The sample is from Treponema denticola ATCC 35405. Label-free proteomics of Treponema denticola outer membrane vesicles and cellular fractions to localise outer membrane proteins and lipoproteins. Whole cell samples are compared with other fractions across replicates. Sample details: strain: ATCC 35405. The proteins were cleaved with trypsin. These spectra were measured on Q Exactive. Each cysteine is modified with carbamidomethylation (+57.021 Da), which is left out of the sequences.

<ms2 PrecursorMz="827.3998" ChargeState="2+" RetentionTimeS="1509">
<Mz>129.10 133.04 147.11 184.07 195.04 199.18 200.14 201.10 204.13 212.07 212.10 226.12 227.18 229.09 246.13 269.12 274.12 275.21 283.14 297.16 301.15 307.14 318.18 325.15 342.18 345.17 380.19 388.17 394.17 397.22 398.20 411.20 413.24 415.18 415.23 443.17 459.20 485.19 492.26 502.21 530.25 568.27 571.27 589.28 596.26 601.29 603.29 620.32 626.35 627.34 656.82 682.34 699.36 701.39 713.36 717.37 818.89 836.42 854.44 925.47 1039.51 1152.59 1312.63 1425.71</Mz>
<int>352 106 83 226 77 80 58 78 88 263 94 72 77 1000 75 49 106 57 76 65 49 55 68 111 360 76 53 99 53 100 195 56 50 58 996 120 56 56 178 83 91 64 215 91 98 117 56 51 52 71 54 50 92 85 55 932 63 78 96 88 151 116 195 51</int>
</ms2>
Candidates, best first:
1. NNICLNAHPQGCKK - 99%
Modifications: only the fixed ones; Intensity explained: 61%; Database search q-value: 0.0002; From protein: Trans-2-enoyl-CoA reductase [NADH] (fabV, Q73Q47); Species: Treponema denticola; Neutral mass: 1652.785 Da; Residues the ladder does not order: G11-C12
Fragment matches:
y1-H2O 129.10
immonium C(cam) 133.04
y1 147.11
a2 201.10
b2-NH3 212.07
PQ internal 226.12
b2 229.09
IC-CO internal 246.13
IC internal 274.12
y2 275.21
PQG internal 283.14
b3-NH3 325.15
b3 342.18
NIC internal 388.17
PQGC internal 443.17
CLNA internal 459.20
b4-NH3 485.19
y4 492.26
b4 502.21
PQGCK internal 571.27
y5-NH3 603.29
y5 620.32
y11^2 656.82
y12^2 713.36
y6 717.37
p-NH3^2 818.89
y7 854.44
y8 925.47
y9 1039.51
y10 1152.59
y11 1312.63
y12 1425.71